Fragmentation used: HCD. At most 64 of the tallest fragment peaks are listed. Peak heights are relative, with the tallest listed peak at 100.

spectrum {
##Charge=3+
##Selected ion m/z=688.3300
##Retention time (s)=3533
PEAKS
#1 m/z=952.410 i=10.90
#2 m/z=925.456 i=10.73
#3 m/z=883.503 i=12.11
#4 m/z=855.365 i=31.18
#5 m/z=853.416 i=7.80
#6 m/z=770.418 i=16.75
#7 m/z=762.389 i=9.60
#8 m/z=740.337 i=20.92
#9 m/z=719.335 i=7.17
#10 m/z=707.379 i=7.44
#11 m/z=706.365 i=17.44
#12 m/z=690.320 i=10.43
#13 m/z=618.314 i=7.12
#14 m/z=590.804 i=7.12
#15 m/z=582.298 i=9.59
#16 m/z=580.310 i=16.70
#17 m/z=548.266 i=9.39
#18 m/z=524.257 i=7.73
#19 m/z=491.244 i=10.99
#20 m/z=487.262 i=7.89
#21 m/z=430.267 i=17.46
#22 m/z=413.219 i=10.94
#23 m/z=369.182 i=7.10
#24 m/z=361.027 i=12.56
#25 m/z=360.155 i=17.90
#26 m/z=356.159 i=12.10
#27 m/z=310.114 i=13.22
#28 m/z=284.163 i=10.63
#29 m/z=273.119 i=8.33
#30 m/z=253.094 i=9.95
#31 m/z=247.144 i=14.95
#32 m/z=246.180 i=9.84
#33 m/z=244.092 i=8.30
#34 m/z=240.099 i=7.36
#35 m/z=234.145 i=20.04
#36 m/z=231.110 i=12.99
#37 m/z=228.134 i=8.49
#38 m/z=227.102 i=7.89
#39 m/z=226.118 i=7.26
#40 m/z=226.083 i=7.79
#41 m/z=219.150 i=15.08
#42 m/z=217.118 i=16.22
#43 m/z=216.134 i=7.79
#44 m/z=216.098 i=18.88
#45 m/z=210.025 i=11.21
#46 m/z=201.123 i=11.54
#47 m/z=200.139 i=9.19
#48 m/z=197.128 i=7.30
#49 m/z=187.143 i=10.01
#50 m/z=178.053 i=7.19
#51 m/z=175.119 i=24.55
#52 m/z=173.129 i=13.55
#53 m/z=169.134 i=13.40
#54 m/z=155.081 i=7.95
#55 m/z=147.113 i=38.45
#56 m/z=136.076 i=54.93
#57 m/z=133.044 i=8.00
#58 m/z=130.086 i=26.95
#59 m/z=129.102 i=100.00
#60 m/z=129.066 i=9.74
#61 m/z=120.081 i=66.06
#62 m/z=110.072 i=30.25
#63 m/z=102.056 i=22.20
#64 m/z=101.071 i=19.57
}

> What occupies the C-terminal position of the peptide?
K = lysine.

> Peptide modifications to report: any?
Yes, the peptide bears cyclisation to pyroglutamate on the N-terminus and carbamidomethylation on C12.

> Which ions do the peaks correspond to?
147.113 [y1+ +K]; 246.180 [y2+ +V]; 580.310 [y6+]; 740.337 [y7+ +C[+57.0215]]; 855.365 [y8+ +D]; 360.155 [b3+ +[-17.0265]-QFT]; 853.416 [b7+]; 491.244 [b8++ +Q]; 548.266 [b9++ +N]; 129.102 [y1-H2O+]; 130.086 [y1-NH3+]; 706.365 [b6-H2O+]; 231.110 [a2+]; 101.071 [Q immonium]; 102.056 [E immonium]; 110.072 [H immonium]; 120.081 [F immonium]; 133.044 [C(cam) immonium]; 136.076 [Y immonium]

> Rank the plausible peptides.
1) [-17.0265]-QFTVKHEQNIDC[+57.0215]GGGYVK (very strong)

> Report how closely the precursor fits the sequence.
By calculation the m/z is 688.3266, which means an error of +5.0 ppm.

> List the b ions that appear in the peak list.
b3, b7, b8 and b9.